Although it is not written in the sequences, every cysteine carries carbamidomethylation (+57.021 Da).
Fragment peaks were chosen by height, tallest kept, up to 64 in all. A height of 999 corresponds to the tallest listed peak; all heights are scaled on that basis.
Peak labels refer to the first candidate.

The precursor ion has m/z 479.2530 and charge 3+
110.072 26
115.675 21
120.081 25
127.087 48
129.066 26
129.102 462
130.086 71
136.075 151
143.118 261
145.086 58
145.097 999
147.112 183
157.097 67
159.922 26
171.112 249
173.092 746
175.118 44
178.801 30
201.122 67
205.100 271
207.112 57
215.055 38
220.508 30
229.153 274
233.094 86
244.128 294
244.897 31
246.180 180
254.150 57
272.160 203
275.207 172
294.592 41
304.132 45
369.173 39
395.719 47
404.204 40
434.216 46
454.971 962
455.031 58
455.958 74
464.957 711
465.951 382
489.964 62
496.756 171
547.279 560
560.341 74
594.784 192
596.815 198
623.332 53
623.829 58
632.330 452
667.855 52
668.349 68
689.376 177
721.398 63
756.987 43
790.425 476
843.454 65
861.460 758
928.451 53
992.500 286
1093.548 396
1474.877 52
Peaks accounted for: 129.102 y1-18 | 130.086 y1-17 | 143.118 internal AV-28 | 145.097 a2 | 147.112 y1 | 157.097 internal GV | 171.112 internal AV | 173.092 b2 | 201.122 internal VT | 205.100 internal TM-28 | 233.094 internal TM | 244.128 b3 | 272.160 y5-17(2+) | 275.207 y2 | 304.132 internal TMA | 395.719 y7(2+) | 496.756 y9(2+) | 547.279 y10(2+) | 560.341 y5 | 596.815 y11(2+) | 623.332 y12-18(2+) | 623.829 y12-17(2+) | 632.330 y12(2+) | 667.855 y13(2+) | 689.376 y6 | 790.425 y7 | 843.454 y8-18 | 861.460 y8 | 992.500 y9 | 1093.548 y10
First choice: TAAVTMATEEGVKK, 0.99
Elemental formula: C60H106N16O22S; Monoisotopic mass: 1434.7388 Da; Precursor mass error: -1.2 ppm; Intensity explained: 67%; Protein match: Glucocorticoid modulatory element-binding protein 1 (GMEB1, Q9Y692); Residues: 234-247; Species: Homo sapiens; Residues the ladder does not order: E10-V12

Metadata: Species of origin: Homo sapiens. Note that fragmentation was by HCD.